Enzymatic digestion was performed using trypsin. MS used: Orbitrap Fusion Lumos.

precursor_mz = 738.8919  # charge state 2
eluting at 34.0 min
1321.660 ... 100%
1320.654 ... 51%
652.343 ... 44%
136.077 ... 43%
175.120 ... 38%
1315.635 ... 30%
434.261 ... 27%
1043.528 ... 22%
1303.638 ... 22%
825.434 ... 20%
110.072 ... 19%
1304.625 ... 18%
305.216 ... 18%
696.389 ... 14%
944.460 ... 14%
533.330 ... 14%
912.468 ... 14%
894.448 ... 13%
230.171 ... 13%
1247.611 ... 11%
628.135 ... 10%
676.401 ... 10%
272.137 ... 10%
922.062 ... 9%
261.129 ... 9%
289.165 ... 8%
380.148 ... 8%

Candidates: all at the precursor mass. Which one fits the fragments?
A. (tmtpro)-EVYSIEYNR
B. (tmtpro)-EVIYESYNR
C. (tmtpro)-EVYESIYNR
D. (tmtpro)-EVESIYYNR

Select C ((tmtpro)-EVYESIYNR).

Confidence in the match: secure
Explained peaks: 136.08 = Y immonium, 175.12 = y1, 272.14 = y2-NH3, 289.17 = y2, 305.22 = whole tag, 380.15 = YES internal, 434.26 = b1, 533.33 = b2, 652.34 = y5, 696.39 = b3, 825.43 = b4, 894.45 = b5-H2O, 912.47 = b5, 944.46 = y7, 1043.53 = y8